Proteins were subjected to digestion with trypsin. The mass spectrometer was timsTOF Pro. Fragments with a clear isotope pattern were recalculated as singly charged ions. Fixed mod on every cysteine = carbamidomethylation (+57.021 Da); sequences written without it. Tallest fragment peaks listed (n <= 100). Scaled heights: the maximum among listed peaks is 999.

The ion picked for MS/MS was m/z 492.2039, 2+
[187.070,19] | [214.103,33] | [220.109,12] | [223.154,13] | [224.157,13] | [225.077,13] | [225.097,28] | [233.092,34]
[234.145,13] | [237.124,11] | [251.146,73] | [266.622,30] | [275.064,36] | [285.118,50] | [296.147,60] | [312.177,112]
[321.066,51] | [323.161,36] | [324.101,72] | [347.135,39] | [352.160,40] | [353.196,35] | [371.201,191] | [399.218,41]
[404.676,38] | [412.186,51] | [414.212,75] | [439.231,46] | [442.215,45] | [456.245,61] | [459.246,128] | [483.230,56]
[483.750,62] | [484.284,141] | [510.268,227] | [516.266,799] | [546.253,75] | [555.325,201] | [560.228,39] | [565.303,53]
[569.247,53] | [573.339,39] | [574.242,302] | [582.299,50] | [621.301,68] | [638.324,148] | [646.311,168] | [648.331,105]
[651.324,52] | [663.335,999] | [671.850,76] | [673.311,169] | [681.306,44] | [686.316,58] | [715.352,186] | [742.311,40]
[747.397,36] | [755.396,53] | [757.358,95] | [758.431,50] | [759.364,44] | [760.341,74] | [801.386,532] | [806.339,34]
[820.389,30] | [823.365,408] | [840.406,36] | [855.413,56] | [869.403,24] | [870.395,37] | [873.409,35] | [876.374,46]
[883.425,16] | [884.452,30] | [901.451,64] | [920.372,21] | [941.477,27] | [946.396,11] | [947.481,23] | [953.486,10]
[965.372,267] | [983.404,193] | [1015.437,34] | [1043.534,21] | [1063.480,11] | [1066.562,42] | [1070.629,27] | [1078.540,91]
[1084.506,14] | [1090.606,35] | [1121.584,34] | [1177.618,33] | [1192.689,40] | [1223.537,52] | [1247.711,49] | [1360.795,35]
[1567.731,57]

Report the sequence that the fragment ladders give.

Precursor m/z 492.2039 at 2+ works out to 982.393 Da neutral mass.

The y ions, taken from the C-terminus, build up from water plus a proton (19.018):
y2 312.177: +293.159 = a gap consistent with H + R
y3 459.246: +147.069 = F
y4 516.266: +57.020 = G
y5 663.335: +147.069 = F
y6 823.365: +160.030 = C(+57.02)
Remainder from the last y ion to MH+: 160.04 = C(+57.02)

These steps get as far as CCFGF(293.159 Da), leaving the gaps open.

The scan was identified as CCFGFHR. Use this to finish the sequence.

HR weighs 293.160, for the gap of 293.159.
Total: 982.390 Da calculated, 982.393 Da from the precursor.

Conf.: confident
Fragment matches:
ion	m/z
y2	312.177
b2	321.066
y6(2+)	412.186
y3-NH3	442.215
y3	459.246
y4	516.266
y5-NH3	646.311
y5	663.335
y6-NH3	806.339
y6	823.365